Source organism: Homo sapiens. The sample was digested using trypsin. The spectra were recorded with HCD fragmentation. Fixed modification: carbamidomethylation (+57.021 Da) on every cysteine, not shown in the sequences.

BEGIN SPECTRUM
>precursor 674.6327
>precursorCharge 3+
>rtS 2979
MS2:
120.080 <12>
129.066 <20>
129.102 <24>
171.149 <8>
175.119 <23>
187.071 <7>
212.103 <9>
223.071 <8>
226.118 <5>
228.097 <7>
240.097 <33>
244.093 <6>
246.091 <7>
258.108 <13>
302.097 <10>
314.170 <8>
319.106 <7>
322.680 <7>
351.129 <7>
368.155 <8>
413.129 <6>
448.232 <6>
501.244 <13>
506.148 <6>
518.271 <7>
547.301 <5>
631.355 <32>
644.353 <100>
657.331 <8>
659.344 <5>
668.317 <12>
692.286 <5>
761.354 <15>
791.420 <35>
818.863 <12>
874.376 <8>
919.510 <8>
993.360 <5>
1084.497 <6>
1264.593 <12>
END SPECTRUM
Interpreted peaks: 175.119 (y1 +R), 448.232 (y3 +CI), 547.301 (y4 +V), 644.353 (y5 +P), 322.680 (y5^2+), 791.420 (y6 +F), 919.510 (y7 +K), 1264.593 (y10 +DDD), 668.317 (y11^2+ +A), 761.354 (y13^2+ +GE), 818.863 (y14^2+ +D), 258.108 (b2 +EQ), 314.170 (y5-17^2+), 874.376 (y15-17^2+), 240.097 (b2-18), 368.155 (b3-18), 187.071 (int. GE), 244.093 (int. QD), 302.097 (int. DGE), 120.080 (imm(F))
Best match: EQQDGEADDDKFPVCIR - confident
Calculated mass: 2020.8796 Da
Mass error: -1.7 ppm
Matched intensity: 63%
Observed mass: 2020.876 Da